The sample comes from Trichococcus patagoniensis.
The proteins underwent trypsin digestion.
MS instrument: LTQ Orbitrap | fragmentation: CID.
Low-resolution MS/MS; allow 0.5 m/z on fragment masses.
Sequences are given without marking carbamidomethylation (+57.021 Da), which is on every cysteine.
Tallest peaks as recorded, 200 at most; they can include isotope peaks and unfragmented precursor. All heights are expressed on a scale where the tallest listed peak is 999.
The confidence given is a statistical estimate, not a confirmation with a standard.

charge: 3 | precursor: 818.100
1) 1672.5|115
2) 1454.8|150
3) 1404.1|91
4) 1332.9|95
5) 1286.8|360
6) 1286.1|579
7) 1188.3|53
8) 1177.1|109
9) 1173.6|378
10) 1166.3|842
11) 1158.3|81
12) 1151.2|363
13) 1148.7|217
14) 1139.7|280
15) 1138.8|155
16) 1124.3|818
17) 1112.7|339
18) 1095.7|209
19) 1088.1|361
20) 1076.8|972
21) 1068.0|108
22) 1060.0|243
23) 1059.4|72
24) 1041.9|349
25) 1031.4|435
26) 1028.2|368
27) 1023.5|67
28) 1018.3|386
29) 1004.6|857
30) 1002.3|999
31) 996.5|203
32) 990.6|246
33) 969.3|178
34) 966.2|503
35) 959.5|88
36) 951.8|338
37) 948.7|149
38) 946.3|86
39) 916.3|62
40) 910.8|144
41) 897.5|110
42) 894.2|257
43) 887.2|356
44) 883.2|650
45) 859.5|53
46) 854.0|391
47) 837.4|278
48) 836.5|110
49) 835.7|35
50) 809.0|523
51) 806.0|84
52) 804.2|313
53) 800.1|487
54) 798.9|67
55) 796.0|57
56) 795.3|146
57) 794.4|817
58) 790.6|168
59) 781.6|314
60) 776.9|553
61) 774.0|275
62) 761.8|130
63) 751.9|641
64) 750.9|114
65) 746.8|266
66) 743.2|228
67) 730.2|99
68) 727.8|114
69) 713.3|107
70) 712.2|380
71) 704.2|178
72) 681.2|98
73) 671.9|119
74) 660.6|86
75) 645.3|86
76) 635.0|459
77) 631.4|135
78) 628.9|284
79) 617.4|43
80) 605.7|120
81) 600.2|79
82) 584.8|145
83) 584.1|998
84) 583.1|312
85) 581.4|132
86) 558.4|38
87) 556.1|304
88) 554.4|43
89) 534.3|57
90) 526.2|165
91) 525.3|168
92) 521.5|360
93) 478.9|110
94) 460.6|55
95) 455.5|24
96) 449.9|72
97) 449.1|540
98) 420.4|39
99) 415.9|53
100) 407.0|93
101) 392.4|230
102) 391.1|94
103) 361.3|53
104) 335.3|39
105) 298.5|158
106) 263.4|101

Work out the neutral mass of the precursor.
2451.278 Da, where the mass equals 3 times (m/z − 1.00728).

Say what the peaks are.
- y3, 335.3
- y5, 449.1
- y12, 1166.3
- y12(2+), 584.1
- y17(2+), 883.2
- y20(2+), 1068.0
- b8, 916.3
- b10, 1173.6
- b11, 1286.8
- b13(2+), 774.0
- b16(2+), 910.8
- b18(2+), 1002.3
- b19(2+), 1031.4
- y13-H2O(2+), 631.4
- y8 or y14(2+), 704.2

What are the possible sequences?
FGLQIEDIEKIPYAMAIAGGSTK
Estimated confidence: near certain, 99%
Other candidates: n/a